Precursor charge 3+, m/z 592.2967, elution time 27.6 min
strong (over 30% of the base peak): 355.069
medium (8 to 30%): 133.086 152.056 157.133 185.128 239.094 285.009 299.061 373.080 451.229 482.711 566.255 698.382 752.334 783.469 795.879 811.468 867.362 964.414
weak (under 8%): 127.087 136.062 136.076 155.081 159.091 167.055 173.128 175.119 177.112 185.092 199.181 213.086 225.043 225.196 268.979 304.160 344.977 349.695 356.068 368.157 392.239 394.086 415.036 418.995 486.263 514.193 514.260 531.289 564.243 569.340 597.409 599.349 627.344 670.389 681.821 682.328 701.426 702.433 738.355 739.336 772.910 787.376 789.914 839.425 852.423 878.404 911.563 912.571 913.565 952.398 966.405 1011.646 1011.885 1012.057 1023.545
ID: ALLDREIPDWDFER [99%]
Chemical formula: C80H119N21O25 | Calculated mass: 1773.8686 Da | Mass error: -0.2 ppm | Backbone bonds with an ion: 13 of 13 | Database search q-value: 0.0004 | Protein match: Alpha-1,2-mannosidase (CCNA_00610, A0A0H3C5V0) | Protein positions: 282-295 | Precursor neutral mass: 1773.868 Da
Labelled peaks: y1 = 175.12; y2 = 304.16; y3 = 451.23; y4 = 566.26; y5 = 752.33; y6 = 867.36; y7 = 964.41; y7++ = 482.71; y10++ = 681.82; y11++ = 739.34; y12++ = 795.88; y13++ = 852.42; b2 = 185.13; b5 = 569.34; b6 = 698.38; b6++ = 349.70; b7 = 811.47; b9 = 1023.55; y5-NH3++ = 368.16; a2 = 157.13; a6 = 670.39; a7 = 783.47; int. PDWD = 514.19; int. LDRE = 514.26; Imm-W = 159.09; y10++ M+1 = 682.33

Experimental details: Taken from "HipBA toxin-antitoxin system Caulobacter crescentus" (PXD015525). The specimen is from Caulobacter vibrioides NA1000. Sample conditions: strain: NA1000; material: cells; genotype: wild type; time: exponential phase; medium: PYE; extract: SCX fraction, IMAC phosphopeptide enrichment. Digest: trypsin. Spectra were acquired by HCD fragmentation; the instrument was Q Exactive.